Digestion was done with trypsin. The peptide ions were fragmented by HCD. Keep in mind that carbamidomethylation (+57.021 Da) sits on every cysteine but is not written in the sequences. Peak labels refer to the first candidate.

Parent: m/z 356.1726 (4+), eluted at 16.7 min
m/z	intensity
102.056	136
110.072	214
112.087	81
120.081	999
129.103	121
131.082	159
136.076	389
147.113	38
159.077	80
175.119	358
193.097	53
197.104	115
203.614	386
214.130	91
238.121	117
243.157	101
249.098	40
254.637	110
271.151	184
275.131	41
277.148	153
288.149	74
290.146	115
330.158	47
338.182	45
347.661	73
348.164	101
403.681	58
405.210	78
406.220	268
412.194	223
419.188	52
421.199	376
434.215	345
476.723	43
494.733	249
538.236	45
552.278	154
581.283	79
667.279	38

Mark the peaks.
175.119 [y(1)] | 290.146 [y(2)] | 419.188 [y(3)] | 288.149 [y(4)++] | 238.121 [y(5)+++] | 421.199 [y(6)++] | 494.733 [y(7)++] | 330.158 [y(7)+++] | 214.130 [b(2)] | 271.151 [b(3)] | 434.215 [b(4)] | 581.283 [b(5)] | 348.164 [y(5)-NH3++] | 412.194 [y(6)-H2O++] | 197.104 [b(2)-NH3] | 243.157 [a(3)] | 406.220 [a(4)] | 538.236 [int HRED] | 102.056 [immonium E] | 110.072 [immonium H] | 112.087 [immonium R-NH3] | 120.081 [immonium F] | 136.076 [immonium Y]

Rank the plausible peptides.
GRGYFEHREDR - secure, 99%